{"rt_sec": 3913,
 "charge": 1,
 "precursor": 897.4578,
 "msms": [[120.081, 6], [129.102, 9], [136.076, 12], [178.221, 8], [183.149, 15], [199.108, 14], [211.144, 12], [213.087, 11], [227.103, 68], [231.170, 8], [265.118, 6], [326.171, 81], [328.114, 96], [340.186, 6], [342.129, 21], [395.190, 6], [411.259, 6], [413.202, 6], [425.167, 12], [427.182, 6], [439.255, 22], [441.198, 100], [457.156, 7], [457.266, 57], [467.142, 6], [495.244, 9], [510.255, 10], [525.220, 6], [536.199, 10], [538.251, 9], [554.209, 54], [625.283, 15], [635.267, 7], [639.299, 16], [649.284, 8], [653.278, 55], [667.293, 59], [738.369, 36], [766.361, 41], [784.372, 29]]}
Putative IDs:
  LPDDPEVL, 99%
PTMs: none
Formula: C40H64N8O15
Error: +1.6 ppm
Intensity explained: 88%
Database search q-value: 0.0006
Protein match: E3 ubiquitin-protein ligase RNF152 (RNF152, Q8N8N0)
Marked peaks:
183.149 a2
199.108 int. PE-CO
211.144 b2
213.087 int. PD
227.103 int. PE
231.170 y2
326.171 b3
328.114 int. PDD
342.129 int. DPE
413.202 a4
425.167 int. PDDP
439.255 y4-H2O
441.198 b4
457.156 int. DDPE
457.266 y4
510.255 a5
538.251 b5
554.209 int. PDDPE
639.299 a6
649.284 b6-H2O
653.278 int. PDDPEV
667.293 b6
738.369 a7
766.361 b7
784.372 y7

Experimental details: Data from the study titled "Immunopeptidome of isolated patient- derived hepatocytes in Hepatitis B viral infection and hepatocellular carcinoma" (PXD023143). In terms of species, the sample is from Homo sapiens. Experimental condition: extract: HLA-I bound peptides (immunoprecipitation). Digestion: none; peptides measured without protease treatment. These are HCD spectra acquired on Orbitrap Fusion Lumos.